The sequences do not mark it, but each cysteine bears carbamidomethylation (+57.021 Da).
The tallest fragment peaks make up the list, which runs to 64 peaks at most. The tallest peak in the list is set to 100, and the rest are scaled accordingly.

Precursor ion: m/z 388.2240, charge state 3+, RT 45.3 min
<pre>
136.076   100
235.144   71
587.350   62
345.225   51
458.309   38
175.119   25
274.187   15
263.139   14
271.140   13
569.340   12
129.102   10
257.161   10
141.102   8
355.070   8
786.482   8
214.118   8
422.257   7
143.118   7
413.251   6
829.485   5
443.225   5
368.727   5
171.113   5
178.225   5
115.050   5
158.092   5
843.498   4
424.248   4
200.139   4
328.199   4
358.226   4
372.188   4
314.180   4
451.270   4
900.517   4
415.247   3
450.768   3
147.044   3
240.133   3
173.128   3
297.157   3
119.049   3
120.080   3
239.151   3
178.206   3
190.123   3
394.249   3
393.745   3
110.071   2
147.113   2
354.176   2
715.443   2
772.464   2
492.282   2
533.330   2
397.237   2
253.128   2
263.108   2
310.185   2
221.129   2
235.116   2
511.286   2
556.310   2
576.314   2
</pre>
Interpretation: YVAK(gg)ELAVR
Match probability: 99%
Modifications: a diglycine remnant of ubiquitin on K4
Chemical formula: C52H87N15O15
Mass error: -0.4 ppm
Explained intensity: 75%
Bond coverage: 7 of 8
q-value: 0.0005
Organism: Homo sapiens
Order taken from the database: Y1-V2
Annotated peaks: 175.119 [y1], 274.187 [y2], 345.225 [y3], 458.309 [y4], 587.350 [y5], 829.485 [y6], 415.247 [y6(2+)], 900.517 [y7], 450.768 [y7(2+)], 263.139 [b2], 576.314 [b4], 158.092 [y1-NH3], 257.161 [y2-NH3], 328.199 [y3-NH3], 569.340 [y5-H2O], 235.144 [a2], 143.118 [int(VA-CO)], 171.113 [int(VA)], 314.180 [int(AK(gg))], 354.176 [int(K(gg)E-H2O)], 372.188 [int(K(gg)E)], 413.251 [int(VAK(gg))], 443.225 [int(AK(gg)E)], 556.310 [int(AK(gg)EL)], 136.076 [Y immonium], 451.270 [y7(2+)+i]

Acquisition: The specimen is from Homo sapiens. Conditions of this sample: strain: HEK293T; material: cells; extract: K-ε-GG ubiquitin remnant peptide enrichment. Digestion was done with trypsin. MS/MS on Orbitrap Fusion Lumos, fragmentation by HCD.